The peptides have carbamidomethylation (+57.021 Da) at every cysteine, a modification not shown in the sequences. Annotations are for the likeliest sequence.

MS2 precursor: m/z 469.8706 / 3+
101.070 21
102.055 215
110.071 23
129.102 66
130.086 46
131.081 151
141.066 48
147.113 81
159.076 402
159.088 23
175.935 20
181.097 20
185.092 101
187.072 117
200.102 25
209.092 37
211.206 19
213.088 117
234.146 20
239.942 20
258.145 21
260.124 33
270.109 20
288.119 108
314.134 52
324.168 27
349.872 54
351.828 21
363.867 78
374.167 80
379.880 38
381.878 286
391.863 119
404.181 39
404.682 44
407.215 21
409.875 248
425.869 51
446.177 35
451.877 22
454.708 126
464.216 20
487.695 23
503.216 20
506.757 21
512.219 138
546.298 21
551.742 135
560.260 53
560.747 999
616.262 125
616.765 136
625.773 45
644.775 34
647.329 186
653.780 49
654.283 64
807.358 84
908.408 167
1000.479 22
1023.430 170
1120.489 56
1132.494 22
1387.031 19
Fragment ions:
102.055 immonium E
129.102 y1-H2O
130.086 y1-NH3
131.081 a2
141.066 b2-H2O
147.113 y1
159.076 b2
185.092 int PN(deam)-CO
187.072 int GE
213.088 int PN(deam)
234.146 y2
260.124 a3
270.109 b3-H2O
288.119 b3
314.134 int PN(deam)T
324.168 y5++
374.167 y9+++
404.181 y6++
454.708 y7++
503.216 y8-H2O++
512.219 y8++
551.742 y9-H2O++
560.747 y9++
616.262 y10-H2O++
616.765 y10-H2O++ iso1
644.775 y11-H2O++
647.329 y5
653.780 y11++
654.283 y11++ iso1
807.358 y6
908.408 y7
1023.430 y8
1120.489 y9
Candidate: TGEPN(deam)TCPRCSK (very strong, 99%)
Monoisotopic mass: 1406.5918 Da; Precursor error: -1.3 ppm; Backbone bonds with an ion: 9 of 11; Organism: Homo sapiens; Stretches of unproven order: P8-C10

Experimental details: The sample was prepared from Homo sapiens. Fragmentation was done with HCD.